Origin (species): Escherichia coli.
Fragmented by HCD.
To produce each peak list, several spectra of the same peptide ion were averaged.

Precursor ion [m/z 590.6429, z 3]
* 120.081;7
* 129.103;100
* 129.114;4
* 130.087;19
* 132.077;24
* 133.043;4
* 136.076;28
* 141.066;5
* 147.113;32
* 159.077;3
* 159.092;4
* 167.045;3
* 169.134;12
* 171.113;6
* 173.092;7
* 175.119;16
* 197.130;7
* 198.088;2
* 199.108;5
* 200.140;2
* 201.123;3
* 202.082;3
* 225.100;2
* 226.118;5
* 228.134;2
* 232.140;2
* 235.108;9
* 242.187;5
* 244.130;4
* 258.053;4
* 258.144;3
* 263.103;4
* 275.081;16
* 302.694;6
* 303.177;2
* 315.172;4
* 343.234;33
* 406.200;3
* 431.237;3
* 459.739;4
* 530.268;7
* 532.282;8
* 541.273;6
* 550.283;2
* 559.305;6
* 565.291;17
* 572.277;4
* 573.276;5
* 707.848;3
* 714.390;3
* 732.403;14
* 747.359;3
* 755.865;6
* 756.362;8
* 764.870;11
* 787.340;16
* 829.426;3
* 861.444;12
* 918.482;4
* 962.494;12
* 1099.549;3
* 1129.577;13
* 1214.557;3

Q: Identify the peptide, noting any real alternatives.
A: LKNSLDHTESLTQQR [almost certain]

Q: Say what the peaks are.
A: 175.12 -> y1, 732.40 -> y6, 861.44 -> y7, 962.49 -> y8, 764.87 -> y13 2+, 756.36 -> y13-NH3 2+, 532.28 -> y4, 541.27 -> y9-H2O 2+, 755.87 -> y13-H2O 2+, 242.19 -> b2, 129.11 -> immonium R, 315.17 -> NSL internal, 1214.56 -> y10, 1099.55 -> y9, 714.39 -> y6-H2O, 431.24 -> y3, 707.85 -> y12 2+, 550.28 -> y9 2+, 303.18 -> y2

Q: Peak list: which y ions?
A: y1, y2, y3, y4, y6, y7, y8, y9, y10, y12 and y13.

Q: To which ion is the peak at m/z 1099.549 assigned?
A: The peak at m/z 1099.549 is the ion y9, which here means the last 9 residues (HTESLTQQR), charge 1+.

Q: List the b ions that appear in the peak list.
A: b2.